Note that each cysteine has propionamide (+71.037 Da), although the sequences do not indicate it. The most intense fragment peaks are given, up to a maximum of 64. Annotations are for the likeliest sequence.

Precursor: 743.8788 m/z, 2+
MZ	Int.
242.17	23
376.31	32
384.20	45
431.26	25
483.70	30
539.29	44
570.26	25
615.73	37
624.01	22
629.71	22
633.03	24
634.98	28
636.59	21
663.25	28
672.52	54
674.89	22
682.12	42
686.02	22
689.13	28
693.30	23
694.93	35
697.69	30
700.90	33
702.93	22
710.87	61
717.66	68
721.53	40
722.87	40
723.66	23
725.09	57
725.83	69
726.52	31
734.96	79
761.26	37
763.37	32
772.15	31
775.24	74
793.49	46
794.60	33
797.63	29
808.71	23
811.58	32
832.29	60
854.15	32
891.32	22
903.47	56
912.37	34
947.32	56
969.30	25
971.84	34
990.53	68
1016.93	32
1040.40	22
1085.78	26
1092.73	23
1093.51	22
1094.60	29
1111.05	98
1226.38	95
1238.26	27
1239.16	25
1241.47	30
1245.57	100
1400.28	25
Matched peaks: y3 +DKN = 376.31, y6 +DAA = 633.03, y7 +Q = 761.26, y8 +A = 832.29, y9 +A = 903.47, y10 +S = 990.53, y13 +AAL = 1245.57, b2 +LQ = 242.17, b4 +AA = 384.20, b8 = 726.52, b10 +QD = 969.30, b11 +A = 1040.40, b13 +AD = 1226.38, b12-17 = 1094.60, precursor-18^2+ = 734.96
Proposed peptides: {"LQAALSAAQDAADKN": "99%"}
Modified residues: none
Calculated monoisotopic mass: 1485.7423 Da
Share of listed intensity explained: 29%
Organism: Desulfovibrio falkowii
Precursor neutral mass: 1485.743 Da
Order taken from the database: L1-Q2, K14-N15

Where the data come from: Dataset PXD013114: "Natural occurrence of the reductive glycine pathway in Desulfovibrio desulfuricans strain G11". The sample comes from Desulfovibrio falkowii. Recorded for this sample: strain: G11 (DSM 7057); material: cells; medium: heterotrophic (acetate/H2/CO2/sulphate); time: late exponential phase. The sample was digested using trypsin. Setup: LTQ Orbitrap, CID. Fragments were measured at unit resolution, so match them within 0.5 m/z.